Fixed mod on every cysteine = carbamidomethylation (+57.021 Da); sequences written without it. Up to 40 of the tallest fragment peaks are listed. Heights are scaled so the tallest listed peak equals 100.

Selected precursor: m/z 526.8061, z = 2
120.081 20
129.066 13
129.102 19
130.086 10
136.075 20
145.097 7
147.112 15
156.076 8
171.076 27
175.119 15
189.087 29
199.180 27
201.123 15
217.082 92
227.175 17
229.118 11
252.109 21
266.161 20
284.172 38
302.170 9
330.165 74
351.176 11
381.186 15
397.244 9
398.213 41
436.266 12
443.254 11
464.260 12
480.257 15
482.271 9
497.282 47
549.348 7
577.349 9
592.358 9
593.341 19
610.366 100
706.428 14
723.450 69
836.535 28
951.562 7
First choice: TDLLLVNHK
Conf.: high
Monoisotopic mass: 1051.6026 Da
Error: -4.7 ppm
Share of listed intensity explained: 83%
Backbone bonds with an ion: 8 of 8
Neutral mass: 1051.598 Da
Peak labels:
129.102 → y(1)-H2O
130.086 → y(1)-NH3
147.112 → y(1)
189.087 → a(2)
199.180 → int LL-CO
201.123 → int DL-CO
217.082 → b(2)
227.175 → int LL
229.118 → int DL
252.109 → int NH
266.161 → y(2)-H2O
284.172 → y(2)
302.170 → a(3)
330.165 → b(3)
351.176 → int VNH
381.186 → y(3)-NH3
398.213 → y(3)
443.254 → b(4)
464.260 → int LVNH
480.257 → y(4)-NH3
497.282 → y(4)
593.341 → y(5)-NH3
610.366 → y(5)
706.428 → y(6)-NH3
723.450 → y(6)
836.535 → y(7)
951.562 → y(8)

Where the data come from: This sample is of Homo sapiens origin. Sample details: run type: fraction series; strain: HEK293; material: cells; dose: 250 µg peptide; fraction: 06. Digested with trypsin. Ions fragmented via HCD.